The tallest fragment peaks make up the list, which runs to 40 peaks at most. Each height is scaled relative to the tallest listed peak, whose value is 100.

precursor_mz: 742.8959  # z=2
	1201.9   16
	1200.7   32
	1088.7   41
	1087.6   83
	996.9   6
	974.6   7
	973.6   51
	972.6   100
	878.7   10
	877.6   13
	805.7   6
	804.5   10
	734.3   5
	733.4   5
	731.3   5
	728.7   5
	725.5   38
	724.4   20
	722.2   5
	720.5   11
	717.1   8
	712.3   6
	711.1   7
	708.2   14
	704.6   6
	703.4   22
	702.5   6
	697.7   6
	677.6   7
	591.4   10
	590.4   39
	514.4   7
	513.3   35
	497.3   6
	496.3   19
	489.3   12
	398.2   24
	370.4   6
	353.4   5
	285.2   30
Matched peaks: b2+ (285.2), a3+ (370.4), b3+ (398.2), y3+ (489.3), b4-NH3+ (496.3), b4-NH3+ iso1 (497.3), b4+ (513.3), b4+ iso1 (514.4), y4+ (590.4), y4+ iso1 (591.4), y5+ (703.4), y5+ iso1 (704.6), y6+ (804.5), y6+ iso1 (805.7), b8-H2O+ (877.6), y8+ (972.6), y8+ iso1 (973.6), y9+ (1087.6), y9+ iso1 (1088.7), y10+ (1200.7), y10+ iso1 (1201.9)
First choice: [+57.0215]-LNIDPATITWQR
Reliability: 50%
Observed mass: 1483.777 Da

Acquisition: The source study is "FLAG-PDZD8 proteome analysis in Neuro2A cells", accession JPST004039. Taxonomy: Mus musculus. The peptides result from digestion with trypsin. Analysis was carried out on LTQ Orbitrap. Fragment m/z values are accurate only to about 0.5.